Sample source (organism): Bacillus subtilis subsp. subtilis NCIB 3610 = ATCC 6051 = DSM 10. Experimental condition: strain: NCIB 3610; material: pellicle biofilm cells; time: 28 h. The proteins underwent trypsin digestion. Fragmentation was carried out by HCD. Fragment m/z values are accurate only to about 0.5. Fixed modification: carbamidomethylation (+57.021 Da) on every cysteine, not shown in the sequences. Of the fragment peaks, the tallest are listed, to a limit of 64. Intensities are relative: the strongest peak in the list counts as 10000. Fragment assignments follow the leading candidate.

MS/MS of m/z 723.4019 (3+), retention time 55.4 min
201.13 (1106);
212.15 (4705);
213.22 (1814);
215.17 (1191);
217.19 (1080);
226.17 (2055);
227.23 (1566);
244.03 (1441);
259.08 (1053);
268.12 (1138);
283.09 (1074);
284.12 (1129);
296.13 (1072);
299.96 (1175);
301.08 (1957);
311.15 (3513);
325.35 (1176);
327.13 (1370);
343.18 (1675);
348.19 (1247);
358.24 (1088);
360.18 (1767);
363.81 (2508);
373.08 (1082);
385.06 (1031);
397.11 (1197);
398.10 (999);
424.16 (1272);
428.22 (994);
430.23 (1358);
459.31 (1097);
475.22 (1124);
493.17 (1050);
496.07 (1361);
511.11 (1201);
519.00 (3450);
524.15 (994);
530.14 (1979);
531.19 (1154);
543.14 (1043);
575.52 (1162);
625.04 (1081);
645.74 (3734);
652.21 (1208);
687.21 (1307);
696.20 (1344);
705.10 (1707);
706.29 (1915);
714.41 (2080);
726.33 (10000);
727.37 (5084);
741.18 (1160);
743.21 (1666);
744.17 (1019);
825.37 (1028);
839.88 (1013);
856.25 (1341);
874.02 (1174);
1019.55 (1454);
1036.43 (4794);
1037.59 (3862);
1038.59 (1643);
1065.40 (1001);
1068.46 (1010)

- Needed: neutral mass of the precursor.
  (m/z − 1.00728) × 3 = 2167.184 Da.

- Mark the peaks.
  * 360.18 = y(3)+ +GKR
* 459.31 = y(4)+ +V
* 530.14 = y(5)+ +A
* 726.33 = y(7)+ +PV
* 363.81 = y(7)++
* 825.37 = y(8)+ +V
* 1036.43 = y(10)+ +PN
* 519.00 = y(10)++
* 575.52 = y(11)++ +L
* 244.03 = b(2)+ +WG
* 301.08 = b(3)+ +G
* 743.21 = b(7)+
* 856.25 = b(8)+ +I
* 727.37 = y(7)+ iso1
* 744.17 = b(7)+ iso1
* 1037.59 = y(10)+ iso1

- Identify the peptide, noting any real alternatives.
  WGGEELAIYLPNVPVAVGKR
Assignment confidence: confident

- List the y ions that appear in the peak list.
  y3, y4, y5, y7, y8, y10 and y11.

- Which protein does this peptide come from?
  Uncharacterized protein YtrP (ytrP, O34325), residues 497 to 516.

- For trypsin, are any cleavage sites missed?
  missed=1; after K19.

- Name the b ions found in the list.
  b2, b3, b7 and b8.